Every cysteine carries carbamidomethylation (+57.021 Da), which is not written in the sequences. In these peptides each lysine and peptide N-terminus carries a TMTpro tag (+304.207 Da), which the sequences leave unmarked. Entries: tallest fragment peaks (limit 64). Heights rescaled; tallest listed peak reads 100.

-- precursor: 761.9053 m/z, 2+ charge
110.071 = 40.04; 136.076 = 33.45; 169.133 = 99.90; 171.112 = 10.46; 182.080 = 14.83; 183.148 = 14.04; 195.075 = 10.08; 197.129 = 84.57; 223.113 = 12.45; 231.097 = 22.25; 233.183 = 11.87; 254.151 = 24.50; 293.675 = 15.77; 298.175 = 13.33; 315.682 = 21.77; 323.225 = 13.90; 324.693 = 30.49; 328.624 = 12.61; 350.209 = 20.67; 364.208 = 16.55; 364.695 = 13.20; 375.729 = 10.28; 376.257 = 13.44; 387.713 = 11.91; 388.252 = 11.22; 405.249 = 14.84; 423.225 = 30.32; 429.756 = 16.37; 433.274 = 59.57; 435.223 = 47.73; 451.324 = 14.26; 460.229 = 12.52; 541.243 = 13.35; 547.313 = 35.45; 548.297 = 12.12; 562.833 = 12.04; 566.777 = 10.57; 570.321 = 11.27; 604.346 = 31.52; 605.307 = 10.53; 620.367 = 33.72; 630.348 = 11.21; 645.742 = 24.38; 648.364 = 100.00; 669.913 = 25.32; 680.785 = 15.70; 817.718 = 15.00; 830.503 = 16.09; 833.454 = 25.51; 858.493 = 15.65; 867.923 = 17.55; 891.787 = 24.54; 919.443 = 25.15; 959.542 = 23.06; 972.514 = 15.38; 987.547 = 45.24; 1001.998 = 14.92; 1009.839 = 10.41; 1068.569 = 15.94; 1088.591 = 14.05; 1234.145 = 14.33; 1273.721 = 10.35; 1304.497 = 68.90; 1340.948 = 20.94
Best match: QNTPLETPVGY
Posterior probability: 99%
Bond coverage: 7 of 10 | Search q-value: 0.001 | Source protein: Dedicator of cytokinesis protein 7 (DOCK7, Q96N67) | Specificity: one end was not made by the enzyme | Stretches of unproven order: P4-L5, P8-G10
Peak annotations: {"136.076": "imm Y", "182.080": "y1", "254.151": "int. PVG", "298.175": "int. TPV", "433.274": "b1", "435.223": "y4", "547.313": "b2", "620.367": "a3", "630.348": "b3-H2O", "648.364": "b3", "830.503": "a5", "858.493": "b5", "959.542": "a6", "987.547": "b6", "1088.591": "b7"}

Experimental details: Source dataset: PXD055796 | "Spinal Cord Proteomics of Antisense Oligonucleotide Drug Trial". Species: Homo sapiens. Conditions of this sample: run type: fraction series; material: spinal cord tissue; extract: high-pH reversed-phase peptide fraction; fraction: 58. The protease here was trypsin. Spectra were acquired by HCD fragmentation; the instrument was Orbitrap Astral.